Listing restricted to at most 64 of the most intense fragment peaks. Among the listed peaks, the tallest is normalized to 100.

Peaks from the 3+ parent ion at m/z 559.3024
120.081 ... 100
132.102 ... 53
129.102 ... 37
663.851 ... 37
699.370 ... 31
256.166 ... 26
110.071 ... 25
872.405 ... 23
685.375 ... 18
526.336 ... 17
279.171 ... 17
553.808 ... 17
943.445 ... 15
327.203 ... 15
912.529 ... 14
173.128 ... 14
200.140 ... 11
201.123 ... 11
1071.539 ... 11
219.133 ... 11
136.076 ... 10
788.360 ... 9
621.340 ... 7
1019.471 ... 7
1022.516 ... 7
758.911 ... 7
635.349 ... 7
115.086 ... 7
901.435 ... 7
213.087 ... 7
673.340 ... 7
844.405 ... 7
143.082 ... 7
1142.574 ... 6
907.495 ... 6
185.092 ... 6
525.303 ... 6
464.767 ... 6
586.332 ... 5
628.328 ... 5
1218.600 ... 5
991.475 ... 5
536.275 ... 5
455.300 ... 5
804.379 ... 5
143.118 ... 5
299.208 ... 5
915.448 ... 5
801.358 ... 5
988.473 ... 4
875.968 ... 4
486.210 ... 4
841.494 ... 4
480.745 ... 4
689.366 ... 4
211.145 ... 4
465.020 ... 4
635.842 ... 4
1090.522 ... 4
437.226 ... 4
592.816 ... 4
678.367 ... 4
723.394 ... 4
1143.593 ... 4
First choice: AALAKAPFAAHGYGAFL
Est. probability: 0.99
Calculated mass: 1674.8882 Da
Mass error: -1.7 ppm
Share of listed intensity explained: 55%
Backbone bonds with an ion: 12 of 16
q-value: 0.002
From protein: Proteasome subunit beta type-2 (PSMB2, P49721)
Residues: 122-138
Protein's organism: Homo sapiens
Neutral mass: 1674.885 Da
Order not shown by the fragments: P7-A9, Y13-G14
Annotation:
| m/z | ion |
|---|---|
| 132.102 | y1 +L |
| 279.171 | y2 +F |
| 143.082 | b2 +AA |
| 256.166 | b3 +L |
| 327.203 | b4 +A |
| 455.300 | b5 +K |
| 526.336 | b6 +A |
| 841.494 | b9 +PFA |
| 912.529 | b10 +A |
| 525.303 | b11²⁺ +H |
| 553.808 | b12²⁺ +G |
| 663.851 | b14²⁺ +YG |
| 699.370 | b15²⁺ +A |
| 115.086 | a2 |
| 299.208 | a4 |
| 200.140 | internal AK |
| 110.071 | immonium H |
| 120.081 | immonium F |
| 136.076 | immonium Y |

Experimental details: Species in the dataset: Escherichia coli and Homo sapiens. Sample details: strain: A549; material: cells. No enzymatic digestion preceded the measurement of these peptides. The mass spectrometer used was Orbitrap Exploris 480, with HCD as the fragmentation method.